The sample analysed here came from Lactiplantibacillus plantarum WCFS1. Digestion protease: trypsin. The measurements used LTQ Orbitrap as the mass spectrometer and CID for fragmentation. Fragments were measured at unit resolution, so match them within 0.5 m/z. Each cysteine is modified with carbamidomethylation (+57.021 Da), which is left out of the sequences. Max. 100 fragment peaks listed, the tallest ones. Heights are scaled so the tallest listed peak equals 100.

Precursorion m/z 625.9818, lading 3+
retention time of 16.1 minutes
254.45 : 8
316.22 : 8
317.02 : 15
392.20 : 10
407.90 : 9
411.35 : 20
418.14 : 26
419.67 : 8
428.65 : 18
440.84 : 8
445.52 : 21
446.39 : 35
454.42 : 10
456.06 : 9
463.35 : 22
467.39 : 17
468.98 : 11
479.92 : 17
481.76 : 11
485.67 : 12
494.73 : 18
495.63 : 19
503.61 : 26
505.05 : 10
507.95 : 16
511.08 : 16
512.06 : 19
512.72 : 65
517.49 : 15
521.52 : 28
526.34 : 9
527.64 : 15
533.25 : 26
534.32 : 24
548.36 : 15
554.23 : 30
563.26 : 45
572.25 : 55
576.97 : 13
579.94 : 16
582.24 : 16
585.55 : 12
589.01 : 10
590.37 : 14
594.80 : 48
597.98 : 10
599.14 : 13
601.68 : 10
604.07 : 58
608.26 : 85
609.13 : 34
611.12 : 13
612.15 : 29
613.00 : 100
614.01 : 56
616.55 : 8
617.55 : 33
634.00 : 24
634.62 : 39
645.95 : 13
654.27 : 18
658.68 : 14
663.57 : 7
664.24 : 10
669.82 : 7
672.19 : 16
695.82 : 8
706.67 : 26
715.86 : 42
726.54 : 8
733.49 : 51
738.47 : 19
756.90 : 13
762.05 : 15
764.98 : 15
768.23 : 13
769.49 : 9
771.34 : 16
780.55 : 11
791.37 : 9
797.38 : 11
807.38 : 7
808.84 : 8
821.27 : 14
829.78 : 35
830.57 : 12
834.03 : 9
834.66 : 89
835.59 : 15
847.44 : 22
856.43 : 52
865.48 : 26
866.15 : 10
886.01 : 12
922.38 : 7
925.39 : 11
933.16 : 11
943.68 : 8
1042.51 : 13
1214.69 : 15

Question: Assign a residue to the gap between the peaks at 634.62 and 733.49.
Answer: The match is valine (V): gap 98.87, residue mass 99.07.

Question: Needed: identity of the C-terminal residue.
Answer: K (lysine).

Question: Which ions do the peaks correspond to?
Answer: 446.39 [y4] | 533.25 [y5] | 634.62 [y6] | 733.49 [y7] | 834.66 [y8] | 467.39 [y9^2+] | 511.08 [y10^2+] | 726.54 [y14^2+] | 526.34 [b5] | 769.49 [b7] | 856.43 [b8] | 943.68 [b9] | 1042.51 [b10] | 572.25 [b11^2+] | 715.86 [b14^2+] | 780.55 [b15^2+] | 829.78 [b16^2+] | 865.48 [b17^2+] | 613.00 [b12-H2O^2+] | 663.57 [b13-H2O^2+] | 835.59 [y8 13C]

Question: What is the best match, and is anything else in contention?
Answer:
* SHVTTDQSSVTVTSEVAK (prob. 99%)